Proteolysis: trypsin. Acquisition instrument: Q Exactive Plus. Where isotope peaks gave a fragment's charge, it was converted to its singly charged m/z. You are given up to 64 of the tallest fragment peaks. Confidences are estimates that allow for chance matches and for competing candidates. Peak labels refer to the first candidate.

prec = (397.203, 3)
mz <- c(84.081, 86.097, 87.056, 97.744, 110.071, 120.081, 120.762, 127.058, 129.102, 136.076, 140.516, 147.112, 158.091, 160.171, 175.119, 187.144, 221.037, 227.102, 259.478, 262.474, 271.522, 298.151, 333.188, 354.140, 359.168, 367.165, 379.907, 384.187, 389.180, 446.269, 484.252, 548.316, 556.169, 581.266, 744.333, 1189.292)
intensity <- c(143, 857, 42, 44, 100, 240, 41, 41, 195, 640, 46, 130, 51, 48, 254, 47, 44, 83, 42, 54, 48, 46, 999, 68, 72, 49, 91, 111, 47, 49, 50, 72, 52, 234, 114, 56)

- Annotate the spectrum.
  Imm-L/I at 86.10; Imm-N at 87.06; Imm-H at 110.07; Imm-Y at 136.08; y1-NH3 at 158.09; y1 at 175.12; y3 at 333.19; b3 at 354.14; y4 at 446.27; b5 at 581.27; b6 at 744.33

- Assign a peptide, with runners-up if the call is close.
  SEHLNYLGTR 99%